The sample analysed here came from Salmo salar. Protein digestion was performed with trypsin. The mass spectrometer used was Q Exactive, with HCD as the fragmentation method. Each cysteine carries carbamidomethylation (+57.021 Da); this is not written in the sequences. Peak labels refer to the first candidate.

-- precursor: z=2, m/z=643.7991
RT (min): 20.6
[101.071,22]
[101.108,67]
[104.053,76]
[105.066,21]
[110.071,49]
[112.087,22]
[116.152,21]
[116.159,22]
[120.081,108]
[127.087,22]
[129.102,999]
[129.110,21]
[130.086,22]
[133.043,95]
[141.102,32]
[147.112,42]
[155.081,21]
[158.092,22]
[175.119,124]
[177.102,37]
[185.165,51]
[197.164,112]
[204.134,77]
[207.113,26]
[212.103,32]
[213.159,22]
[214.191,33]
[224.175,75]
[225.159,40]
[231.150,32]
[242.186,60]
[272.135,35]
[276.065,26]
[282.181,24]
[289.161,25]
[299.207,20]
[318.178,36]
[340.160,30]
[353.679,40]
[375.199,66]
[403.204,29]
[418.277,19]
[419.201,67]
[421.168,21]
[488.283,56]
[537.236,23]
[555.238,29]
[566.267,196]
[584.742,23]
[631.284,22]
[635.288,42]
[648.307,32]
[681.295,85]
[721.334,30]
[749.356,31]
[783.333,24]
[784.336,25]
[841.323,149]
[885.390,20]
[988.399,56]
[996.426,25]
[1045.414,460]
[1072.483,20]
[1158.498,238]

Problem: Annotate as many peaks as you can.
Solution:
y1 +R: 175.119
y2 +N: 289.161
y3 +N: 403.204
y4 +Y: 566.267
y5 +D: 681.295
y6 +C: 841.323
y6++: 421.168
y7 +F: 988.399
y8 +G: 1045.414
y9 +L: 1158.498
b2 +KL: 242.186
b3 +G: 299.207
b6 +FCD: 721.334
y1-NH3: 158.092
y2-NH3: 272.135
b2-H2O: 224.175
b2-NH3: 225.159
b3-NH3: 282.181
a1: 101.108
a2: 214.191
p-NH3++: 635.288
internal CD: 276.065
R-NH3 immonium: 112.087
F immonium: 120.081
C(cam) immonium: 133.043

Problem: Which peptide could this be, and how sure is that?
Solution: KLGFCDYNNR
Est. probability: 99%

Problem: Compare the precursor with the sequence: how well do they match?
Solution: Since the calculated m/z is 643.8010, the error works out to -2.9 ppm.

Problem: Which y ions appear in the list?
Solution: y1, y2, y3, y4, y5, y6, y7, y8 and y9.

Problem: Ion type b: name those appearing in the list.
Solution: b2, b3 and b6.

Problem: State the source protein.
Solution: Complement C1q subcomponent subunit C (C1QC, B5X3K9), residues 184 to 193.